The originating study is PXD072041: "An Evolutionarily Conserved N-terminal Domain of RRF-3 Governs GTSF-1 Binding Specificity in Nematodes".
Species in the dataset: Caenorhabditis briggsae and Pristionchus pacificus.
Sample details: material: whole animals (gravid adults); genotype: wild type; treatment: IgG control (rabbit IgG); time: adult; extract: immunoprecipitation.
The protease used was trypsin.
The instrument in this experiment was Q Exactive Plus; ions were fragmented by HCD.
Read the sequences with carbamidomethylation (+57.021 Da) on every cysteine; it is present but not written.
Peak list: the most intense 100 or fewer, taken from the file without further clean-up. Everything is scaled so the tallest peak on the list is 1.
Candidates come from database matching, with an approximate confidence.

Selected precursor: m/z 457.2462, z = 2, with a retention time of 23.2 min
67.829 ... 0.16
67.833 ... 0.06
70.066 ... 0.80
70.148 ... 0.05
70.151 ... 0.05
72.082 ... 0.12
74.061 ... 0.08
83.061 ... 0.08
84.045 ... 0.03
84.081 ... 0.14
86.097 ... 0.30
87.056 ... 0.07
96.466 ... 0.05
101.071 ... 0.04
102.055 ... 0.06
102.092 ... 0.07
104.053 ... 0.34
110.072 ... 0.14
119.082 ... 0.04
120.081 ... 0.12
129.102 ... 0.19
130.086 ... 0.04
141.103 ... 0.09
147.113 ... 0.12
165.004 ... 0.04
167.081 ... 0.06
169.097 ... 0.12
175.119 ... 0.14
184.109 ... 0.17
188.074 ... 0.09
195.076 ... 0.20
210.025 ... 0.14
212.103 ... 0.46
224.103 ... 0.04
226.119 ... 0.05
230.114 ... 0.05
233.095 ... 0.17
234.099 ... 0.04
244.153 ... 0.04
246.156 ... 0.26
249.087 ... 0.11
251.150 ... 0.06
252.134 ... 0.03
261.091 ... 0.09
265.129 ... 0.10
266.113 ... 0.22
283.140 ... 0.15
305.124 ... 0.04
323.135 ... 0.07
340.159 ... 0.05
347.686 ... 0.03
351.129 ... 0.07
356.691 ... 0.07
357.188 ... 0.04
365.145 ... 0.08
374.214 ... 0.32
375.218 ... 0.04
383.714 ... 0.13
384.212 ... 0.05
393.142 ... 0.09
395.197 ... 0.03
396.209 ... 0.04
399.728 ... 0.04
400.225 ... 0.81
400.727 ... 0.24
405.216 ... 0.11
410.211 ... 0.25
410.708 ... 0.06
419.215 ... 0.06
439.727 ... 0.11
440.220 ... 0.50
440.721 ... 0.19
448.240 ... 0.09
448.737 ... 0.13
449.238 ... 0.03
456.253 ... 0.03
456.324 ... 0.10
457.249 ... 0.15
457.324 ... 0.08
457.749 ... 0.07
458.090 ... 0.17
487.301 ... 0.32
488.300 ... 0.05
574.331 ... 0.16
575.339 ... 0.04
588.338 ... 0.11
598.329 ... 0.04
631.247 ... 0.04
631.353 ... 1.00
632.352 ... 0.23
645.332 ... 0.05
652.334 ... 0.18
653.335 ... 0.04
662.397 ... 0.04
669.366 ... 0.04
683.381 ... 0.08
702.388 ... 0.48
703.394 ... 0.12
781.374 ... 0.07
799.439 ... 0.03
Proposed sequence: NPAGSIQAR (prob. 99%)
Mods: none; Chemical formula: C37H64N14O13; Calculated monoisotopic mass: 912.4777 Da; Matched intensity: 57%; Bonds covered: 8 of 8; Neutral mass: 912.478 Da; Order taken from the database: none
Assigned peaks: 631.353 y6, 400.225 y8 2+, 70.066 imm(P), 702.388 y7, 212.103 b2, 374.214 y3, 487.301 y4, 86.097 imm(L/I), 246.156 y2, 400.727 y8 2+ isotope, 632.352 y6 isotope, 266.113 b3-NH3, 195.076 b2-NH3, 184.109 a2, 574.331 y5, 283.140 b3, 457.249 precursor 2+, 175.119 y1, 448.737 precursor-NH3 2+, 703.394 y7 isotope, 169.097 int. PA, 265.129 b3-H2O, 141.103 int. PA-CO, 448.240 precursor-H2O 2+, 323.135 b4-NH3, 87.056 a1, 457.749 precursor 2+ isotope, 488.300 y4 isotope, 226.119 int. PAG, 340.159 b4, 101.071 imm(Q), 375.218 y3 isotope, 244.153 y4 2+, 357.188 y3-NH3, 575.339 y5 isotope, 449.238 precursor-NH3 2+ isotope, 799.439 y8, 84.045 imm(Q-NH3)